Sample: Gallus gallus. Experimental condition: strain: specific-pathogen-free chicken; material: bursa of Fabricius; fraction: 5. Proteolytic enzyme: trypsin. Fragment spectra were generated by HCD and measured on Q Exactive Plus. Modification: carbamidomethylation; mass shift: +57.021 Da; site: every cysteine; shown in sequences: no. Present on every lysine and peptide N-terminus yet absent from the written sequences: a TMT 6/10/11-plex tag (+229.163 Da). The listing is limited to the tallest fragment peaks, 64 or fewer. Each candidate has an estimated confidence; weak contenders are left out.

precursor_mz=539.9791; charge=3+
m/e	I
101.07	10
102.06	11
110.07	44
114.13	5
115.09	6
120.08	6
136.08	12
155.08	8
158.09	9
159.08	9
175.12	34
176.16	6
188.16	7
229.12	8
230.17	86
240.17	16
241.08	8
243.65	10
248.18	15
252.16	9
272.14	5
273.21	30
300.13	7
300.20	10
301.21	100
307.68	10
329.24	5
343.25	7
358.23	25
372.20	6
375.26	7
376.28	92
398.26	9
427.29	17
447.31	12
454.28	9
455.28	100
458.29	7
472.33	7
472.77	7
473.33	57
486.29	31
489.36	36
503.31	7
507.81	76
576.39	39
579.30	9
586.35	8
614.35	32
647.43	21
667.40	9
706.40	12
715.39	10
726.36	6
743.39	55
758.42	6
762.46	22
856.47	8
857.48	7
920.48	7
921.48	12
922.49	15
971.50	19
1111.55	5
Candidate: QQQELDASLK (secure)
Chemical formula: C64[13C]8H122N16[15N]2O23
Calculated monoisotopic mass: 1616.9139 Da
Error: +1.0 ppm
Explained intensity: 40%
Cleavages seen: 9 of 9
From protein: non-specific serine/threonine protein kinase (SLK, E1BQV7)
Taxon: Gallus gallus
Neutral mass: 1616.915 Da
Annotated peaks:
  101.07 imm Q
  102.06 imm E
  230.17 tag ion
  358.23 b1
  376.28 y1
  486.29 b2
  489.36 y2
  576.39 y3
  586.35 a3
  614.35 b3
  647.43 y4
  715.39 a4
  726.36 b4-NH3
  743.39 b4
  762.46 y5
  856.47 b5
  971.50 b6
  1111.55 b8-H2O